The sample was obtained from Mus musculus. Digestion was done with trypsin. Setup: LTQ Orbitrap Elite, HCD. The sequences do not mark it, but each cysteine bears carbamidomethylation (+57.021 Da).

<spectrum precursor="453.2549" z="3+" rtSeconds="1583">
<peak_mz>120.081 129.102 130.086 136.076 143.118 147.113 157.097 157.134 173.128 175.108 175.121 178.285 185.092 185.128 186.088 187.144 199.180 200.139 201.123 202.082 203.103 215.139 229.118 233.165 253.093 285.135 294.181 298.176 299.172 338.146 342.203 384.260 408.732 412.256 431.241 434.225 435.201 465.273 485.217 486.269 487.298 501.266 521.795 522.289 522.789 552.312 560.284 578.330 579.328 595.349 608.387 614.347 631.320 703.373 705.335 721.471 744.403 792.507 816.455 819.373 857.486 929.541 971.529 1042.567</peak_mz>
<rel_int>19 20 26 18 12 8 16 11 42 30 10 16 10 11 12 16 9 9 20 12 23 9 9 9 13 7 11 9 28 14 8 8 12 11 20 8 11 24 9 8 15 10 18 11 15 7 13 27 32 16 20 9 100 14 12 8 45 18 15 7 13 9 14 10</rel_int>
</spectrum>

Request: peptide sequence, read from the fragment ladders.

The precursor sits at m/z 453.2549 with charge 3+, so the neutral mass is 1356.743 Da.

The y ladder begins at 19.018 (water plus a proton) and is read from the C-terminus:
y1 147.113: +128.095 = K
y2 294.181: +147.068 = F
y3 431.241: +137.060 = H
y4 560.284: +129.043 = E
y5 631.320: +71.036 = A
y6 744.403: +113.083 = L/I
y7 857.486: +113.083 = L/I
y8 971.529: +114.043 = N
y9 1042.567: +71.038 = A
Taking the last y ion from MH+ leaves 315.18 = residues left unassigned

b fragments, read from the N-terminus, starting with one proton (1.007):
b2 203.103: +202.096 = a gap (could be A + M, or T + T, in either order)
b 501.266: +298.163 = residues left unassigned
b 614.347: +113.081 = L/I

b 203.103 plus y 1042.567 differs from the neutral mass plus two protons by 113.09 = L/I

Combined: <202.096>LANLLAEHFK. These steps give only the mass of each gap. Read L as L or I.

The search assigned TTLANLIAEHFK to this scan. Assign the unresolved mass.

TT accounts for the 202.096 gap (calc. 202.095).
Whole peptide: calculated 1356.740 Da, measured 1356.743.

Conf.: 0.99
Assignments:
| m/z | ion |
|---|---|
| 631.32 | y5 |
| 744.40 | y6 |
| 175.11 | a2 |
| 299.17 | int. LAN |
| 578.33 | y10^2 |
| 130.09 | y1-NH3 |
| 203.10 | b2 |
| 129.10 | y1-H2O |
| 431.24 | y3 |
| 120.08 | Imm-F |
| 187.14 | int. TL-CO |
| 971.53 | y8 |
| 338.15 | int. AEH |
| 560.28 | y4 |
| 857.49 | y7 |
| 186.09 | int. AN |
| 185.13 | int. LA |
| 412.26 | int. LANL |
| 294.18 | y2 |
| 157.13 | int. LA-CO |
| 185.09 | b2-H2O |
| 501.27 | b5 |
| 1042.57 | y9 |
| 298.18 | b3-H2O |
| 215.14 | int. TL |
| 485.22 | int. AEHF |
| 614.35 | b6 |
| 147.11 | y1 |
| 486.27 | y8^2 |
| 285.14 | int. HF |